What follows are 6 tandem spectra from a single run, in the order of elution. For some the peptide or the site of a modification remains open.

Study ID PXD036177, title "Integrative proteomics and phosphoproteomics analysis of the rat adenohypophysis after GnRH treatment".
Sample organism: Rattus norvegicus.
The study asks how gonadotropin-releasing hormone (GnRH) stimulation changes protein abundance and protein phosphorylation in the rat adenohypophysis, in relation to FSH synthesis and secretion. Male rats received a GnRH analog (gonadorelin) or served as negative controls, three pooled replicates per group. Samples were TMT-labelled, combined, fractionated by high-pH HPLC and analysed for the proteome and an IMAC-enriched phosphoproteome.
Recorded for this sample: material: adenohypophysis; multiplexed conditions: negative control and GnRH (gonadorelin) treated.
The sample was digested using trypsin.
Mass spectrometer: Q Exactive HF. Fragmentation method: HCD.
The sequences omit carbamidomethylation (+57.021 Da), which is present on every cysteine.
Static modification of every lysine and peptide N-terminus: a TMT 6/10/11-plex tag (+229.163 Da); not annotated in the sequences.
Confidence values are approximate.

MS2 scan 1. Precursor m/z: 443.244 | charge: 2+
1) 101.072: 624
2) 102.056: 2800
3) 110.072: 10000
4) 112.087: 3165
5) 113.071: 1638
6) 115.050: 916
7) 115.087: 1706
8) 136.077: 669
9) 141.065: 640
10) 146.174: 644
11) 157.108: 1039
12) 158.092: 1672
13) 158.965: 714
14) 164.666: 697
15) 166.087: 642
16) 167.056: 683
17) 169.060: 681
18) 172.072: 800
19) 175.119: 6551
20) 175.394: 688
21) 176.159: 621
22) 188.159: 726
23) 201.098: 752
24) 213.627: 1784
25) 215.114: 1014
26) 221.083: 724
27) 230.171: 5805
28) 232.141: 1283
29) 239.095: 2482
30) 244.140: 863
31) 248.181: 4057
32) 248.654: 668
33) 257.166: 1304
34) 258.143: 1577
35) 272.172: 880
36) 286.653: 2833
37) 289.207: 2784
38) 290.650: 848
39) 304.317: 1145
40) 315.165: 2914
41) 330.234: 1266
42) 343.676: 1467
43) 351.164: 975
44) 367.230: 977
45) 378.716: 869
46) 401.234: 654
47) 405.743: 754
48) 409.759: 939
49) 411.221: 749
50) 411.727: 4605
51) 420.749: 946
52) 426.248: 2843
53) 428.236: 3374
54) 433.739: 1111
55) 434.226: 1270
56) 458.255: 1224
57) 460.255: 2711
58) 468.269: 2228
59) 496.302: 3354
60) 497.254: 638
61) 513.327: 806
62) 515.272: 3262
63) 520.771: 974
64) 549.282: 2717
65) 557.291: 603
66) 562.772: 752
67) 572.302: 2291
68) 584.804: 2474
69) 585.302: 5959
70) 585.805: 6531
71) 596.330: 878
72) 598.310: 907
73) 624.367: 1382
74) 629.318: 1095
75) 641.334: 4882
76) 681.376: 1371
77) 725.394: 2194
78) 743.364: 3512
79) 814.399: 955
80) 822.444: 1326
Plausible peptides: no reliable match

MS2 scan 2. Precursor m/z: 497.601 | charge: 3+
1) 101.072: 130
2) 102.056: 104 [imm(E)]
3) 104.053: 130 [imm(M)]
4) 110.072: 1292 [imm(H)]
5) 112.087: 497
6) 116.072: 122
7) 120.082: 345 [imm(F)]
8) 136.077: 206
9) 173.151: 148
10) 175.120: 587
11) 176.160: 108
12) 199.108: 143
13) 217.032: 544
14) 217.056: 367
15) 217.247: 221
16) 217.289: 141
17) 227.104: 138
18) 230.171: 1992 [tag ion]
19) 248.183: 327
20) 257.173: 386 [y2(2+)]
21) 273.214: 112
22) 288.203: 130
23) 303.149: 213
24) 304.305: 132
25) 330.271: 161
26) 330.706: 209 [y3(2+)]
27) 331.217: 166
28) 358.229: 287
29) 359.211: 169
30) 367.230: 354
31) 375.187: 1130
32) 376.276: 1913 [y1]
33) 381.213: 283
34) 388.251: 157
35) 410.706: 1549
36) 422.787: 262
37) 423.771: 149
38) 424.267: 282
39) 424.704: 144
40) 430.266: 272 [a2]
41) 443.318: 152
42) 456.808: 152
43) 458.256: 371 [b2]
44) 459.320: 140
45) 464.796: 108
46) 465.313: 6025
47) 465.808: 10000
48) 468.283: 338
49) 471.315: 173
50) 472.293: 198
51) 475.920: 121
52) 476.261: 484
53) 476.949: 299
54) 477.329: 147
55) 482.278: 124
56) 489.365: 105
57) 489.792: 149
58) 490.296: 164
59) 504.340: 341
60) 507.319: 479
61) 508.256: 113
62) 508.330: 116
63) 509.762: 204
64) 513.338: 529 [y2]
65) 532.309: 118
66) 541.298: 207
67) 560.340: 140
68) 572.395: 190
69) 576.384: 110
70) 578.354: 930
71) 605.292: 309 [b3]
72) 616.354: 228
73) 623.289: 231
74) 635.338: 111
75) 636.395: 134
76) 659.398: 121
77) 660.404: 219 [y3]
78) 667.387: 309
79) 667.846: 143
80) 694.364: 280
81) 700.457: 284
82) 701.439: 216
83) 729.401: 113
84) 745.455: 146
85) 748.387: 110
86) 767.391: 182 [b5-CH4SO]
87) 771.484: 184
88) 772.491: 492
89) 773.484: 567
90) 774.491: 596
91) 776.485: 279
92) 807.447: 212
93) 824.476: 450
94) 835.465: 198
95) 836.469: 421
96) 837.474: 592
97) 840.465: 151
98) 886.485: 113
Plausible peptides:
1. NNM(ox)PEFHK 90%
Matched intensity: 18%

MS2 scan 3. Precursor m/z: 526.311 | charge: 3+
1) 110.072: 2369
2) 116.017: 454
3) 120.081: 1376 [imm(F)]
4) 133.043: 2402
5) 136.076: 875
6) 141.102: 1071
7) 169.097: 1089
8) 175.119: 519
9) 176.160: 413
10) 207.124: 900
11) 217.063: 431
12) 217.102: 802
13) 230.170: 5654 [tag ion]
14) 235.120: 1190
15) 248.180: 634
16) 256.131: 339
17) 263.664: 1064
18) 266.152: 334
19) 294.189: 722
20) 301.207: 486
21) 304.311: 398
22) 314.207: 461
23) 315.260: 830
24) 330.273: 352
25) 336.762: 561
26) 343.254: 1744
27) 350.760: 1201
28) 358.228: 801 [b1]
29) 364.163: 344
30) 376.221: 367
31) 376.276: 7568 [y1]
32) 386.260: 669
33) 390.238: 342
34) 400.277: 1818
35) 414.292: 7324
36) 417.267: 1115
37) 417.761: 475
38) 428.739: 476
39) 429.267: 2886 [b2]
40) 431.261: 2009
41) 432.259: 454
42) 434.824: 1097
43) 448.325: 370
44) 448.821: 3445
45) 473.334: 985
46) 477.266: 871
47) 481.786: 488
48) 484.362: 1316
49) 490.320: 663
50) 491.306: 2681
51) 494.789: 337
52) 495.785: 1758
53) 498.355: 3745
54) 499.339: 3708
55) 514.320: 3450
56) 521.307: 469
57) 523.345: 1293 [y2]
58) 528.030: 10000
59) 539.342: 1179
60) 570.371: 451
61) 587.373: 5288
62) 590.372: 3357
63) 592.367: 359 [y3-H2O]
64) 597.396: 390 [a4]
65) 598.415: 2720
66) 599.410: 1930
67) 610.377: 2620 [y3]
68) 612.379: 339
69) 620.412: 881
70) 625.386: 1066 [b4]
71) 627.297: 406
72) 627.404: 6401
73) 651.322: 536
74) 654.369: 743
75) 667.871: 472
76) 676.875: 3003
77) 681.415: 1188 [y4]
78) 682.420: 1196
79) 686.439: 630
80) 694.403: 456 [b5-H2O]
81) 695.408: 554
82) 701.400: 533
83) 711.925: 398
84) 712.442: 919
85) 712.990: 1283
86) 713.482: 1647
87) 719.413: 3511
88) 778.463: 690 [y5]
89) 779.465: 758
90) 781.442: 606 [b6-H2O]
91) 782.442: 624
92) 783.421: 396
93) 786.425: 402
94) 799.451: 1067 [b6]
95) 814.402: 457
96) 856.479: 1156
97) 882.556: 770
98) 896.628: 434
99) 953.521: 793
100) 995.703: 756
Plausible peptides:
1. QAPVSSPASFK 95%
Matched intensity: 19%

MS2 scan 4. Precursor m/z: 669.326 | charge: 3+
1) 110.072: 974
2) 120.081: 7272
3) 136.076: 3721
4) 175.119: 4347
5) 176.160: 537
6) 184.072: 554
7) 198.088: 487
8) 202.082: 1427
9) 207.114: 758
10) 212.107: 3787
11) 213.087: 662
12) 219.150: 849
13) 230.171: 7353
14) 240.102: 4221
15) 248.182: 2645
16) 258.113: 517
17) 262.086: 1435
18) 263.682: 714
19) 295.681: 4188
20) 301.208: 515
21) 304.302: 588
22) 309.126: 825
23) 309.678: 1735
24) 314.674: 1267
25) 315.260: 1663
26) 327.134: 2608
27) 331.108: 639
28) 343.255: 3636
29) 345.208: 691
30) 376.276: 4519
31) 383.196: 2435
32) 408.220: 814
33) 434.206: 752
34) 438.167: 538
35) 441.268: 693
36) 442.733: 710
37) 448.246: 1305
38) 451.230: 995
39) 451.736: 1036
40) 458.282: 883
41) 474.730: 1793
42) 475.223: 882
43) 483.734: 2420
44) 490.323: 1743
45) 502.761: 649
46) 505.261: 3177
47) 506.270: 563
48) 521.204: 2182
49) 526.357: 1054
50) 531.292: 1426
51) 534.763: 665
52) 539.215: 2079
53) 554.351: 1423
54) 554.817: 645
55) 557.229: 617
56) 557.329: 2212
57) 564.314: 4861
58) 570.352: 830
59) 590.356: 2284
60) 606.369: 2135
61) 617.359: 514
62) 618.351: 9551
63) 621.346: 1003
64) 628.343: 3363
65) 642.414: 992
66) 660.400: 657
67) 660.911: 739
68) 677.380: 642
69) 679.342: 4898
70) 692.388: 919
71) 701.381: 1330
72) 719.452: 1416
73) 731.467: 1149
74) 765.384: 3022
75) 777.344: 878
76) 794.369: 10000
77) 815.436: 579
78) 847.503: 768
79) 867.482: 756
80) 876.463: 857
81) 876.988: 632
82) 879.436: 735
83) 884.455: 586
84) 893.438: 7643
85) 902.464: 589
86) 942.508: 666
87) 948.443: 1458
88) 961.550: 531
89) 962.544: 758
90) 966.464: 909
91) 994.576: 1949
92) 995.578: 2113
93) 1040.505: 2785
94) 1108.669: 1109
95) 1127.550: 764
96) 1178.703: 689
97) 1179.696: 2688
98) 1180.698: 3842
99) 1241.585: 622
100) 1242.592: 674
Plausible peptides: no confident match

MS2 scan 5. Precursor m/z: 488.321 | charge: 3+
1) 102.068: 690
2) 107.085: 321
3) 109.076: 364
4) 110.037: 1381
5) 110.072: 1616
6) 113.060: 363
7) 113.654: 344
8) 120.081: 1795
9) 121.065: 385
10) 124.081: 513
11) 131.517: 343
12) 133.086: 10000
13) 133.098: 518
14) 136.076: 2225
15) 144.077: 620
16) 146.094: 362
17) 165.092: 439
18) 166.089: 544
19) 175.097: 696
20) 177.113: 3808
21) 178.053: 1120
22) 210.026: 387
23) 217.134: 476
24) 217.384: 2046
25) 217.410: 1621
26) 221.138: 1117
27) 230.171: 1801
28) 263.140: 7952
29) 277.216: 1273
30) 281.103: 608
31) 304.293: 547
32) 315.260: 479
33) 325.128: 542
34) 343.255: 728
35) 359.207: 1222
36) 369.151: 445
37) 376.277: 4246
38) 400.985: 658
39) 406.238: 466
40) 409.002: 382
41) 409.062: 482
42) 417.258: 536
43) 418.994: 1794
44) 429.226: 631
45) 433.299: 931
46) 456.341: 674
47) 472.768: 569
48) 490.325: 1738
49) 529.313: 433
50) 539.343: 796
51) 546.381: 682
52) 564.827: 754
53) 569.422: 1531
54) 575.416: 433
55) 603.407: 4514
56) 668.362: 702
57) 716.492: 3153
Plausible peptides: no peptide assigned

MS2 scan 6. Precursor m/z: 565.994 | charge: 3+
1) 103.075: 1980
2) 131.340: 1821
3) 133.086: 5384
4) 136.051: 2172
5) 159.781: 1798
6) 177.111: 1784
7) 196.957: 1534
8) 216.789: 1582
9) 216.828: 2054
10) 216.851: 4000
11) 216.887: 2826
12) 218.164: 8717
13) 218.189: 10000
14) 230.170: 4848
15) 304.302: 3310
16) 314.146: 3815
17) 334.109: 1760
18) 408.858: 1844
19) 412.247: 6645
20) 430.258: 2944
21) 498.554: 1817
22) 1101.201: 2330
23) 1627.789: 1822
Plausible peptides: unassigned